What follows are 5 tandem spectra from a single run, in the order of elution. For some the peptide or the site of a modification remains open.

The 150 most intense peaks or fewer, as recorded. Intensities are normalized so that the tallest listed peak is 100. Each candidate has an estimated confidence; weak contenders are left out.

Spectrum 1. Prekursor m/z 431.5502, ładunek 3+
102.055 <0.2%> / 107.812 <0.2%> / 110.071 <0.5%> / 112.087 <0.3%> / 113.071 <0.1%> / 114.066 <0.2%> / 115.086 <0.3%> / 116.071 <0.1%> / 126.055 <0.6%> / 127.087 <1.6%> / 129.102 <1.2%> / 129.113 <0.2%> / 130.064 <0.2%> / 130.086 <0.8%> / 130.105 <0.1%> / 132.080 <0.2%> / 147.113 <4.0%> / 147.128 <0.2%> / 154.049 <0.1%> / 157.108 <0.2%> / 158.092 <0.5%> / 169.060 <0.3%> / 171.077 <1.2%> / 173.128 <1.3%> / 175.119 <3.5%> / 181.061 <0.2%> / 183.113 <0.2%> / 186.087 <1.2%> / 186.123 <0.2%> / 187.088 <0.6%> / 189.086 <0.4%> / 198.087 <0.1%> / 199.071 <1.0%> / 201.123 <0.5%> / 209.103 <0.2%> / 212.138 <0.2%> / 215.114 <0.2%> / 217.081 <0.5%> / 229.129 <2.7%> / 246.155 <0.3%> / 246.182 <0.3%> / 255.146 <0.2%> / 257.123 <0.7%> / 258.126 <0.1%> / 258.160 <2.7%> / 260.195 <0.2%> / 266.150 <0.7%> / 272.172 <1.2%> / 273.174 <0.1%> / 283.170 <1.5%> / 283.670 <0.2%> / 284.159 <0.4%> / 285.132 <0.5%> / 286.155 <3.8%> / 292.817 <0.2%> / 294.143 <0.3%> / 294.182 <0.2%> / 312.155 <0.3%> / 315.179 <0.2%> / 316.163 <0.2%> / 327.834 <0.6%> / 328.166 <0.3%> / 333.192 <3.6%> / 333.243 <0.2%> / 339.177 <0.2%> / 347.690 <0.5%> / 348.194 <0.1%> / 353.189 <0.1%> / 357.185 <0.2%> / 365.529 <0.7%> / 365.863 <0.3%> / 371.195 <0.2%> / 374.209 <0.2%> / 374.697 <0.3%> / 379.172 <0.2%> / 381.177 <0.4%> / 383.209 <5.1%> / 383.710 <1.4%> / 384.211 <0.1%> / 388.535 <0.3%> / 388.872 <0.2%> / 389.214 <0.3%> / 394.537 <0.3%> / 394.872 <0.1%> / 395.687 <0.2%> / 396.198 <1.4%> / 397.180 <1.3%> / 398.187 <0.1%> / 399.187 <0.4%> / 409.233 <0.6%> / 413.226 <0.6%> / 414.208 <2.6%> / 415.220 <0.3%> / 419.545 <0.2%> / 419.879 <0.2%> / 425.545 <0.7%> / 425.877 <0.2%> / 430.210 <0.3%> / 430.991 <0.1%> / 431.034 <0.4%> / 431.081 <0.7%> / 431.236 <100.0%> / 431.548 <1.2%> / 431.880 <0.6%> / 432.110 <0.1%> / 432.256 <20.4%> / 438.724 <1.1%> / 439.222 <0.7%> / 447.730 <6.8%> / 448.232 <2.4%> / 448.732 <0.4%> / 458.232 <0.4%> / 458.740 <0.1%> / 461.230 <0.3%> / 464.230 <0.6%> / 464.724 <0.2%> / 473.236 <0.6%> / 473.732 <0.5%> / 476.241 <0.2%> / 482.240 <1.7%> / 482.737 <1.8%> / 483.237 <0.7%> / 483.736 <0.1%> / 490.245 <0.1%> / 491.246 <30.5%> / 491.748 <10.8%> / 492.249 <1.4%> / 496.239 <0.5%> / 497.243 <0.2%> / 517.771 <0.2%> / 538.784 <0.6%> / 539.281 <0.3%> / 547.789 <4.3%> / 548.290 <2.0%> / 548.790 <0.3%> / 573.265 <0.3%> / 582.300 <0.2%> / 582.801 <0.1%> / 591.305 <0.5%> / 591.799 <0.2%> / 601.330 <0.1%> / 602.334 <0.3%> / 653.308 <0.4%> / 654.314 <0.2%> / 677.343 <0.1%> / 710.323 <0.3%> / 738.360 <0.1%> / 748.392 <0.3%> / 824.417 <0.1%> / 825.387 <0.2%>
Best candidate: unknown

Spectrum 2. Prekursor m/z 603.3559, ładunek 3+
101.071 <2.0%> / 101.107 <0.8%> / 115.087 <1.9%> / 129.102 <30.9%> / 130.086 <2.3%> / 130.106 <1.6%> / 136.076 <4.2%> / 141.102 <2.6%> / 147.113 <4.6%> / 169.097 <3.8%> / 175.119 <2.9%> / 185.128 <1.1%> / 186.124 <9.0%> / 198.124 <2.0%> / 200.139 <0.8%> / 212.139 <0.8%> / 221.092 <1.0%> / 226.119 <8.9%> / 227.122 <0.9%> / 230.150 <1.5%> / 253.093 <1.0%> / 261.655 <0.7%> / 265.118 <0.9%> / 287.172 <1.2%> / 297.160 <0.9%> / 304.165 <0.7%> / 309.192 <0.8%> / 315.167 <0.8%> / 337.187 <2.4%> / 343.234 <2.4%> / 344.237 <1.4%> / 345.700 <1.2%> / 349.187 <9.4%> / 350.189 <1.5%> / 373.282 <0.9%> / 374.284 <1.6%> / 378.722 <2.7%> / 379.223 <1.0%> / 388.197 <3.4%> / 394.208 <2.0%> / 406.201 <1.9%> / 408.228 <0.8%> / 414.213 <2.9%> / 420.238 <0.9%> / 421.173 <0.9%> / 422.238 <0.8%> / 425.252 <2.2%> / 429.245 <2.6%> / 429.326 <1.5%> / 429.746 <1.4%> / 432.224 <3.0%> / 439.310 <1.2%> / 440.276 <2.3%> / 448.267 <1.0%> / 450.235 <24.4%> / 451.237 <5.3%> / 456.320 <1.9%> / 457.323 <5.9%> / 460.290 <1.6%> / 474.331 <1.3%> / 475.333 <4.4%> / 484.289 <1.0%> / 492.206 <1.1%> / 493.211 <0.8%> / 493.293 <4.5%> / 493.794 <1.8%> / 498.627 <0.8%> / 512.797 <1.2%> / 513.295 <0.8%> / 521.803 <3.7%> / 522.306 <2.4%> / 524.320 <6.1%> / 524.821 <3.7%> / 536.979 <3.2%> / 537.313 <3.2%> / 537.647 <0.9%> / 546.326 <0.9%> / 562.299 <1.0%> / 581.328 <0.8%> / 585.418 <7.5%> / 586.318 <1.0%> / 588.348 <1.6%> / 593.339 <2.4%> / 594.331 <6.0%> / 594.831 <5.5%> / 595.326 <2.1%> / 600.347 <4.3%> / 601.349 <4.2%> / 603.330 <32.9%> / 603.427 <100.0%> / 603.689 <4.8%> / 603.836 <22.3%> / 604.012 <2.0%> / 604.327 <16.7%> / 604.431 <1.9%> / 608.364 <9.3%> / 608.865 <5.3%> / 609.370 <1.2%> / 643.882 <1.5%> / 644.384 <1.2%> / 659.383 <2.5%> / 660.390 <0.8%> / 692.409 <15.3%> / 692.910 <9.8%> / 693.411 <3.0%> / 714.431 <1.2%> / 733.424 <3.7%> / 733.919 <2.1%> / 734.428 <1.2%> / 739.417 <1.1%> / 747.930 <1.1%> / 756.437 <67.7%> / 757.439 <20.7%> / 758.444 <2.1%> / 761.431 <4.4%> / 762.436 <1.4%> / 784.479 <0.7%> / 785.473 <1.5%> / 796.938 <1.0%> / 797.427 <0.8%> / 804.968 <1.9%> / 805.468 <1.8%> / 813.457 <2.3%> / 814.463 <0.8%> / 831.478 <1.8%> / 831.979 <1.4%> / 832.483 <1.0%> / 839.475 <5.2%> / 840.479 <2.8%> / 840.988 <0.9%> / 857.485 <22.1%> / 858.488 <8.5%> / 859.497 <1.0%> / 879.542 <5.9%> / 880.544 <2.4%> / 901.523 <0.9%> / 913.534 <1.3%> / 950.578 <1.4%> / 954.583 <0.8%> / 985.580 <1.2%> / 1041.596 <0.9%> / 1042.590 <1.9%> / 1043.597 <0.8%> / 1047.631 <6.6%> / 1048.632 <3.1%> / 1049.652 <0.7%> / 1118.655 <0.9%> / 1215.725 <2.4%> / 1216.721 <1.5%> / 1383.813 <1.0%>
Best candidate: QAPKPRK[Acetyl]QRSSLLEK [70%]
Assignments:
y(1) 147.113
y(10)²⁺ 643.882
y(11) 1383.813
y(11)²⁺ 692.409
b(3) 297.160
b(4) 425.252
b(5)²⁺ 261.655
b(14)²⁺ 831.478
y(1)-H2O 129.102
y(1)-NH3 130.086
b(4)-NH3 408.228
a(1) 101.071
imm K 101.107
y(1)-H2O 13C 130.106
y(10)²⁺ 13C 644.384
y(11)²⁺ 13C 692.910
y(11)²⁺ 13C2 693.411
b(14)²⁺ 13C 831.979
b(14)²⁺ 13C2 832.483
Probably co-isolated: YGKTPAQTALR, charge 2, m/z 603.33; its peaks: y(1) 175.119, b(2) 221.092, b(3) 349.187, b(4) 450.235, y(4) 460.290, y(5) 588.348, y(6) 659.383, y(7) 756.437, y(8) 857.485, y(9) 985.580

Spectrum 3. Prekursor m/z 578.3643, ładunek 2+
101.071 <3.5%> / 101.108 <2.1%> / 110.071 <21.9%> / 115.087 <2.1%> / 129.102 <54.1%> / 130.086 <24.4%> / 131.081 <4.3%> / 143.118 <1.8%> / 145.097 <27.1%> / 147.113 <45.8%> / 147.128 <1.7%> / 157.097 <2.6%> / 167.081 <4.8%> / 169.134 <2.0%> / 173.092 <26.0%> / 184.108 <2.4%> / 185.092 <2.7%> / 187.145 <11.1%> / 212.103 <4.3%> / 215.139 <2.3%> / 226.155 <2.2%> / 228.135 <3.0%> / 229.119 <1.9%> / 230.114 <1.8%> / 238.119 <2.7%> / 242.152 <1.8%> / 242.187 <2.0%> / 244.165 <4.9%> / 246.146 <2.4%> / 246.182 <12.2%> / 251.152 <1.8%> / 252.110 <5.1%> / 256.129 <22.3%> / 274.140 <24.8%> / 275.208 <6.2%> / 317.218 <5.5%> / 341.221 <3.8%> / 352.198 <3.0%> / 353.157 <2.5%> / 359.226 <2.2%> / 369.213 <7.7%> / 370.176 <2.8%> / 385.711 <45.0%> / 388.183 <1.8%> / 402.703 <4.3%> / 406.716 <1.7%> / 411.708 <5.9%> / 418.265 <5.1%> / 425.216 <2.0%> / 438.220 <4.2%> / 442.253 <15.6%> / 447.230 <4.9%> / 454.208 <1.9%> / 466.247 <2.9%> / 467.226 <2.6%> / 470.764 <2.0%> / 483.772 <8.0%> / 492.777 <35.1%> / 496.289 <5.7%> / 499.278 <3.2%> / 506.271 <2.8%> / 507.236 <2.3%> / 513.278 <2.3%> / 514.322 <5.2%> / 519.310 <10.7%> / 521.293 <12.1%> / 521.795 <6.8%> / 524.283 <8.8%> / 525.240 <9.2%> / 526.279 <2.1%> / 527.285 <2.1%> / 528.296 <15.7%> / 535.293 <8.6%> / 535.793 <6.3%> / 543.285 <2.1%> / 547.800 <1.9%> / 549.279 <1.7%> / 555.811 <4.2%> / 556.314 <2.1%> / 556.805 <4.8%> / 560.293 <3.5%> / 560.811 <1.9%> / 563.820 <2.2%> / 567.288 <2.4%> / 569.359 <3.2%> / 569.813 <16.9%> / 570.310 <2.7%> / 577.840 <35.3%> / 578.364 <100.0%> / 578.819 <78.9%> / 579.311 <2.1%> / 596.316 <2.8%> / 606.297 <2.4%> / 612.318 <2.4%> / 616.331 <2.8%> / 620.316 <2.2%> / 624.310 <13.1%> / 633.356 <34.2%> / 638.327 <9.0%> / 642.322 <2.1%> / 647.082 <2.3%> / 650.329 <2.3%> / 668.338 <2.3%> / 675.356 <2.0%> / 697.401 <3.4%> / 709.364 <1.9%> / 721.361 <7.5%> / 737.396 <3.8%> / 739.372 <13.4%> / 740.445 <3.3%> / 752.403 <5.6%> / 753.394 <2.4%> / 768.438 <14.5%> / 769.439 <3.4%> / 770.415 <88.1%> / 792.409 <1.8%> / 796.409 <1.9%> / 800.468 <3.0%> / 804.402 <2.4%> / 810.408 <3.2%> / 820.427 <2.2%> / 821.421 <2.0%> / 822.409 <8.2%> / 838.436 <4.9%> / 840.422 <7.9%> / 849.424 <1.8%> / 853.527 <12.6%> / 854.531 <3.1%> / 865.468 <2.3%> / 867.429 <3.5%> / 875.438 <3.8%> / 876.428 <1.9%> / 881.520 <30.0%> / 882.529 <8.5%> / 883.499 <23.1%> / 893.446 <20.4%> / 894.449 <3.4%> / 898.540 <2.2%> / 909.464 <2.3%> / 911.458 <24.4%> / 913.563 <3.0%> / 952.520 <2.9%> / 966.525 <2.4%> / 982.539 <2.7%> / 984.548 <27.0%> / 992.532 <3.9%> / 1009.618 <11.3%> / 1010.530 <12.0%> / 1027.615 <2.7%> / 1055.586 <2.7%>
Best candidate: AAVRELGALKK [60%]
Assignments:
y(1) 147.113
y(2) 275.208
b(3) 242.152
b(7) 697.401
b(8) 768.438
b(9) 881.520
b(10) 1009.618
y(1)-H2O 129.102
y(1)-NH3 130.086
a(2) 115.087
a(8) 740.445
a(9) 853.527
prec-H2O²⁺ 569.359
prec²⁺ 578.364
imm K 101.108
b(8) 13C 769.439
a(9) 13C 854.531
b(9) 13C 882.529

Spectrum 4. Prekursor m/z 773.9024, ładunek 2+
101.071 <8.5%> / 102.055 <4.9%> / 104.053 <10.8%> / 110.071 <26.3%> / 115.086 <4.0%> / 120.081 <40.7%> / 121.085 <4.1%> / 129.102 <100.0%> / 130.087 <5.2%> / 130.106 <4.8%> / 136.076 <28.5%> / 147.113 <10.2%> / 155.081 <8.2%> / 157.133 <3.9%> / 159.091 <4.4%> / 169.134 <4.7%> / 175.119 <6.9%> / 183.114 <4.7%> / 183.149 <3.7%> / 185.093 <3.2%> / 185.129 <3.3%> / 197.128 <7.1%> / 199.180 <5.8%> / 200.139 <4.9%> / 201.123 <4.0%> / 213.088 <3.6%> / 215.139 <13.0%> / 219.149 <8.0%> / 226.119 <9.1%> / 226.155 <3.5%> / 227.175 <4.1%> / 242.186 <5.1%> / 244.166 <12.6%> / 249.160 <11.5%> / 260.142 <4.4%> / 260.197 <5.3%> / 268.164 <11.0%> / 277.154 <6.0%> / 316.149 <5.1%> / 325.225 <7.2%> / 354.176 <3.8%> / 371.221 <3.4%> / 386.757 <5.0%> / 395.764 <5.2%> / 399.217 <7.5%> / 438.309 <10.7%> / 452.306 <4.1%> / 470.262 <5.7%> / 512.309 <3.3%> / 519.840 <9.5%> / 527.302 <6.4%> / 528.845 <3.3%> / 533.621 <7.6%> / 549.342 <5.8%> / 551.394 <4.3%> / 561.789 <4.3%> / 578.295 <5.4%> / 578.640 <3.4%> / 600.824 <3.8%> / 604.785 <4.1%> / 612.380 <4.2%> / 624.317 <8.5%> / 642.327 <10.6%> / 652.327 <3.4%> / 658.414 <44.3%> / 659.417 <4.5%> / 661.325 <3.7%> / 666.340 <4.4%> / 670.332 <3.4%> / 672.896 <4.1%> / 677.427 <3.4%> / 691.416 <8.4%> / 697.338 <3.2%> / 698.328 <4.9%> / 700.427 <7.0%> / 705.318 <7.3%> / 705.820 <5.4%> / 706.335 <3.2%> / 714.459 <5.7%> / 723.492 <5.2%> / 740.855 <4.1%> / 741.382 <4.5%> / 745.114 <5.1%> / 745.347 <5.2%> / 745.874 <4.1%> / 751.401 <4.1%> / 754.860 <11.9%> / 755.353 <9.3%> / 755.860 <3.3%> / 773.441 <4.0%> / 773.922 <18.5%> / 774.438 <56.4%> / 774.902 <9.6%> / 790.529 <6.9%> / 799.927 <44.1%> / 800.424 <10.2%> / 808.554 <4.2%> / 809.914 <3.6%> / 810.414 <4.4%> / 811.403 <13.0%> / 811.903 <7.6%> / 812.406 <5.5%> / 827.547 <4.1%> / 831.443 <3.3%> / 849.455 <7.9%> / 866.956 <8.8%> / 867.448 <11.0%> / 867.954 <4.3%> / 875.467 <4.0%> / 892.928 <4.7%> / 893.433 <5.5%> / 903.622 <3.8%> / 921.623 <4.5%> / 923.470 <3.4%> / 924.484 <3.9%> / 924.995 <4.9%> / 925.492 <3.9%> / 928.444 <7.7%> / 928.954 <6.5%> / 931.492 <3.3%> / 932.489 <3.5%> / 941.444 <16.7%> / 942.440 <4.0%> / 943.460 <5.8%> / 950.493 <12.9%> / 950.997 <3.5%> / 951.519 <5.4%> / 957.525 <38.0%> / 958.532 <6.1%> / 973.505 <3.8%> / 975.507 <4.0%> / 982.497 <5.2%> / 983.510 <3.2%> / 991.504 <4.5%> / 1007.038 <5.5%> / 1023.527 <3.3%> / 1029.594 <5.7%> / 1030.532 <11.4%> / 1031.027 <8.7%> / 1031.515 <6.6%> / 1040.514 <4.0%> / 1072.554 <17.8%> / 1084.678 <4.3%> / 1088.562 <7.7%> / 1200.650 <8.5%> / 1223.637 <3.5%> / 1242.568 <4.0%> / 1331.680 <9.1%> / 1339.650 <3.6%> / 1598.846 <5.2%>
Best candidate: no confident match

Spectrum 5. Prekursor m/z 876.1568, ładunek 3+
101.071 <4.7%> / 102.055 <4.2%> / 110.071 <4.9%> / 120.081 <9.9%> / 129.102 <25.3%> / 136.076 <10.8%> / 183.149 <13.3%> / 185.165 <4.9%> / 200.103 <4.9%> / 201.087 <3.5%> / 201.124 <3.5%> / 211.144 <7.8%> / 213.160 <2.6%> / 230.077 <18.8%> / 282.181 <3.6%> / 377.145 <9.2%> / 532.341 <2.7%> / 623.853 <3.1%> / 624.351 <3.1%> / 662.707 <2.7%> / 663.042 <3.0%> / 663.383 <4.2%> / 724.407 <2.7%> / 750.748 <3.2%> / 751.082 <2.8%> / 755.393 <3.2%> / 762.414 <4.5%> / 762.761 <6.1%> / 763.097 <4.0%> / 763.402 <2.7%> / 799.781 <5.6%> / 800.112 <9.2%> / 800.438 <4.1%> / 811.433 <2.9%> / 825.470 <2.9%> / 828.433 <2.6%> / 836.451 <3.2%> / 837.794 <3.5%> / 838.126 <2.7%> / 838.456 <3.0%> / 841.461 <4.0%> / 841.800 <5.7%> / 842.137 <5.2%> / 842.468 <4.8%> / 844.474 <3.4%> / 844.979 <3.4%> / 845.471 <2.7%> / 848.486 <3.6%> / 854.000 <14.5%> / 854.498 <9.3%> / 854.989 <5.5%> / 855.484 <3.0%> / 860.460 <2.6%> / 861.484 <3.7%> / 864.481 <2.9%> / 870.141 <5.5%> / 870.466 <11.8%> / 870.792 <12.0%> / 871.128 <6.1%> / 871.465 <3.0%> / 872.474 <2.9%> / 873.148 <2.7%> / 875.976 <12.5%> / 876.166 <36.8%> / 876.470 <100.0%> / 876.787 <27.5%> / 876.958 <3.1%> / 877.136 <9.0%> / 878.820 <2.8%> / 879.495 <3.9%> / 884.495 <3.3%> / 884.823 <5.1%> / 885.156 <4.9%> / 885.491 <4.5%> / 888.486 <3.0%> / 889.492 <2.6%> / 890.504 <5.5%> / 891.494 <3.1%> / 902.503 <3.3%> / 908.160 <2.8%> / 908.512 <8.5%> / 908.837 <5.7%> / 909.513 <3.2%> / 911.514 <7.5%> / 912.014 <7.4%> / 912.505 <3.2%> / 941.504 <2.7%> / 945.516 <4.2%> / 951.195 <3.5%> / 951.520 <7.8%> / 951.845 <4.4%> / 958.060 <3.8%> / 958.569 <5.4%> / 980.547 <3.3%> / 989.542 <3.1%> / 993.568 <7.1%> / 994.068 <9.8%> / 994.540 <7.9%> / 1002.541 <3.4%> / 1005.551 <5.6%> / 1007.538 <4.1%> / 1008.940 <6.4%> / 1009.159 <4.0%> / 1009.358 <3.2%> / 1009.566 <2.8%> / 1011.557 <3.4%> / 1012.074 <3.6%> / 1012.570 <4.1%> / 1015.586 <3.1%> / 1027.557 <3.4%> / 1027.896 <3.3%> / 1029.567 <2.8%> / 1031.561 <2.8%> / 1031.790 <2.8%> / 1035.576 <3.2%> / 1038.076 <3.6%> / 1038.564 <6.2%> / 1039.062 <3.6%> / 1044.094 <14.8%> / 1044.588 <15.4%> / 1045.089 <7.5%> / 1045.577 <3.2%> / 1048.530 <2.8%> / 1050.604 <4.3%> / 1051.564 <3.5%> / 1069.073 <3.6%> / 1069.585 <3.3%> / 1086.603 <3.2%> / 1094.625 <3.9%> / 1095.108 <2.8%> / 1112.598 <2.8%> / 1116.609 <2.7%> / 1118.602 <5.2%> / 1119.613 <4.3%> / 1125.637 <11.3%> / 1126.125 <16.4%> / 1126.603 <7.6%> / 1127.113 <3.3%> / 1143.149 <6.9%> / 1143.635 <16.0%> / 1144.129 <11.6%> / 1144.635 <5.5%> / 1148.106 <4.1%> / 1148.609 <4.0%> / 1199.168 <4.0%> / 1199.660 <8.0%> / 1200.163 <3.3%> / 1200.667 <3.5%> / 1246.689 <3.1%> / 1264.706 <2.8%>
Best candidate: not identified

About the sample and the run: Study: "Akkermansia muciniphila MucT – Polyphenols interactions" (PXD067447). Species of origin: Akkermansia muciniphila ATCC BAA-835. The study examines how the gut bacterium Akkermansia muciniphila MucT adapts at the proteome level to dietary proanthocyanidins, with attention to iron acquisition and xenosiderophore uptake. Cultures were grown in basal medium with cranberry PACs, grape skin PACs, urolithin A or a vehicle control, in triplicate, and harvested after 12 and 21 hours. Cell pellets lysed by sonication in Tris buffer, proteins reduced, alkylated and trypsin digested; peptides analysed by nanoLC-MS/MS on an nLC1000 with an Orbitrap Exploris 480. Experimental condition: strain: MucT (ATCC BAA-835); material: cells; medium: basal medium; treatment: vehicle control; time: 21 h. enzyme=trypsin. Tandem mass spectra were obtained on Orbitrap Exploris 480 by means of HCD fragmentation.